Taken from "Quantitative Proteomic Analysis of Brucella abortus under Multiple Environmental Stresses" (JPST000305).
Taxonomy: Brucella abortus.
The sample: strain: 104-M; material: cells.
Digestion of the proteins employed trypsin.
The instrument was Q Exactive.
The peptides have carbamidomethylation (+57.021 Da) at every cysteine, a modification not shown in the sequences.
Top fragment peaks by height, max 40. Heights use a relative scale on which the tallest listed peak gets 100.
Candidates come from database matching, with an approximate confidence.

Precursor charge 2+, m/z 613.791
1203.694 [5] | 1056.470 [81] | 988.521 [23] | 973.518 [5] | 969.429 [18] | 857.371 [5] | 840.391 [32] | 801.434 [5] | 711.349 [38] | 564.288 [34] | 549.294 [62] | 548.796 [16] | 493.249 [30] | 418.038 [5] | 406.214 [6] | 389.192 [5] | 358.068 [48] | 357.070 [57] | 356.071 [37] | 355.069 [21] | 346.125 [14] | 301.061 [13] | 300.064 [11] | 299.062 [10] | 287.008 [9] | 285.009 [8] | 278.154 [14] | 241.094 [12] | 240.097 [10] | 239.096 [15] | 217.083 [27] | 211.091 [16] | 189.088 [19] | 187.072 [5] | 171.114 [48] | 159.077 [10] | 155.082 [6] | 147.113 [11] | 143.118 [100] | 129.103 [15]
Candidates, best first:
  AVSEEFASQMK	99%
Chemical formula: C52H83N13O19S | Theoretical neutral mass: 1225.5649 Da | Taxon: Brucella abortus | Precursor neutral mass: 1225.567 Da | Order not fixed by the main ion series: A1-V2
Peak annotations: 143.12 -> a2, 1056.47 -> y9, 171.11 -> b2, 711.35 -> y6, 564.29 -> y5, 840.39 -> y7, 493.25 -> y4, 217.08 -> internal SE, 189.09 -> internal SE-CO, 969.43 -> y8, 129.10 -> y1-H2O, 346.13 -> internal SEE, 278.15 -> y2, 147.11 -> y1, 159.08 -> internal AS, 406.21 -> y3, 389.19 -> y3-NH3